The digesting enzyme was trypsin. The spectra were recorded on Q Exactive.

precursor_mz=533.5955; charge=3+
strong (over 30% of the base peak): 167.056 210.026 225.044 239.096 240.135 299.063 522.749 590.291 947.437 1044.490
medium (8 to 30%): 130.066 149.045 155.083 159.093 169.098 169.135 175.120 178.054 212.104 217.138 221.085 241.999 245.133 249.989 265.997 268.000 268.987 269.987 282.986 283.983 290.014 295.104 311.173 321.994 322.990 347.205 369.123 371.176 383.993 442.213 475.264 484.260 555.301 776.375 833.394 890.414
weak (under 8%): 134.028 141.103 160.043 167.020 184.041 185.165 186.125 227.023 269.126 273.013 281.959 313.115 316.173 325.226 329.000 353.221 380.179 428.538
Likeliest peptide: IMAPAAPGGGWDQTAR
Estimated confidence: firm
Not ruled out: nothing close
Cleavages seen: 12 of 15
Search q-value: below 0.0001
Residues the ladder does not order: I1-M2, P4-A5, T14-A15
Fragment assignments:
947.437  y9+
522.749  y10++
590.291  y5+
240.135  internal-APA
1044.490  y10+
475.264  y4+
217.138  a2+
245.133  b2+
159.093  W immonium
890.414  y8+
555.301  b6+
175.120  y1+
833.394  y7+
776.375  y6+
311.173  internal-APAA
347.205  y3+
212.104  internal-PGG
371.176  internal-MAPA
484.260  b5+
316.173  b3+
269.126  internal-PGGG
380.179  y6-NH3++